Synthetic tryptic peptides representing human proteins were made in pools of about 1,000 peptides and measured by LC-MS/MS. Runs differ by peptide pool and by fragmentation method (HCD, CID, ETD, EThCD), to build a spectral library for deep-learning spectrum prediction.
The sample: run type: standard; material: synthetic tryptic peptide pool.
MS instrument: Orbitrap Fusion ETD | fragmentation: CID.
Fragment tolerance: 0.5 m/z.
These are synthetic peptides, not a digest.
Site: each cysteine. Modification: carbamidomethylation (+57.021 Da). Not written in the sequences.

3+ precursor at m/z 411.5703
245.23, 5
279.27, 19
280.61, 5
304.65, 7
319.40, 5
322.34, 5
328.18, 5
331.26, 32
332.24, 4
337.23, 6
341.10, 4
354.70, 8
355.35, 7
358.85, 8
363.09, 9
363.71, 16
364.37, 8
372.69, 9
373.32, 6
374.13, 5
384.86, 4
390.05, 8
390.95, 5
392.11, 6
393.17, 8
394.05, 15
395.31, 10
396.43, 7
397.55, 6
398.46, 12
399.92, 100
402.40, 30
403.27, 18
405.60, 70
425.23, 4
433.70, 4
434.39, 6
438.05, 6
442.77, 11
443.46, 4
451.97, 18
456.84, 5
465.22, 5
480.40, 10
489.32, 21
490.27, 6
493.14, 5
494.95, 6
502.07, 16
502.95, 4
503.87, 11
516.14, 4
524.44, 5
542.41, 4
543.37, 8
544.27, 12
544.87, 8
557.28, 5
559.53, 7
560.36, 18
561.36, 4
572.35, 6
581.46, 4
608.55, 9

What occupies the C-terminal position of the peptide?
Arginine, i.e. R.

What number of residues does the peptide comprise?
Its length is 12 residues.

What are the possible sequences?
QKTTLTASAGVR
Probability: 99%
Other possibilities: none in contention

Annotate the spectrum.
y3: 331.26
y4: 402.40
y5: 489.32
y6: 560.36
b5: 572.35
b7^2+: 372.69
b9^2+: 451.97
p-H2O^3+: 405.60
y5 isotope: 490.27
y6 isotope: 561.36

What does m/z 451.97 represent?
The m/z 451.97 peak is b9^2+, meaning the first 9 residues (QKTTLTASA), charge 2+.